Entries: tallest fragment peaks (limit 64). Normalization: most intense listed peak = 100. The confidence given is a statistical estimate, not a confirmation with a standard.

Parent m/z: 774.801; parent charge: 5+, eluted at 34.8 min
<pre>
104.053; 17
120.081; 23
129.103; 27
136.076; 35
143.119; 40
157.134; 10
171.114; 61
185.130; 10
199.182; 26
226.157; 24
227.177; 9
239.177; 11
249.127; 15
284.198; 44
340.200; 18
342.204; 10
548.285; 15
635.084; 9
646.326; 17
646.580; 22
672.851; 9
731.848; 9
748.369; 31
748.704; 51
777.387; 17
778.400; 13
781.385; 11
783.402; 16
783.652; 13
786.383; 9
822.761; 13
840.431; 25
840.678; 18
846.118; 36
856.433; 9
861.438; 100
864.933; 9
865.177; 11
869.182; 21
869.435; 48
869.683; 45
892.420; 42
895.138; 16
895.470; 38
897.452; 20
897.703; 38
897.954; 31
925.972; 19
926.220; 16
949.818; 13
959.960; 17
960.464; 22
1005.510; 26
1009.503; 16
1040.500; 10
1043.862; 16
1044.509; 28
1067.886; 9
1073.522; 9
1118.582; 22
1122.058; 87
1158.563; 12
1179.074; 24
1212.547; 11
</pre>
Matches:
#1 VALLDGTAPHVVDPKNPGAVDEIVHLGDHWNEEGLR, probability 0.90
Intensity explained: 42%; Measured neutral mass: 3868.969 Da; Order not shown by the fragments: V1-A2, D5-A8, P9-D13, P14-K15, G18-A19, D21-I23, H25-L26, G27-D28, H29-R36
Peak assignments:
861.438 y(23)^3
1122.058 y(20)^2
171.114 b(2)
748.704 y(20)^3 isotope
284.198 b(3)
143.119 a(2)
748.369 y(20)^3
1179.074 y(21)^2
960.464 y(16)^2 isotope
340.200 internal PKN
959.960 y(16)^2
1043.862 y(28)^3
1009.503 y(17)^2
548.285 internal PHVVD
1158.563 y(32)^3
781.385 y(13)^2
1212.547 y(10)
342.204 internal LLD
1040.500 y(8)
1073.522 y(19)^2
786.383 y(21)^3
731.848 y(12)^2

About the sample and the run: The sample analysed here came from Desulfofundulus sp. TPOSR. Sample conditions: strain: TPOSR (DSM 110707); genome: GCF_011393055.1; material: cells; treatment: methanol (20 mM) as electron donor; time: mid-exponential phase. Cleavage enzyme: trypsin. Instrument = Orbitrap Exploris 480; fragmentation = HCD.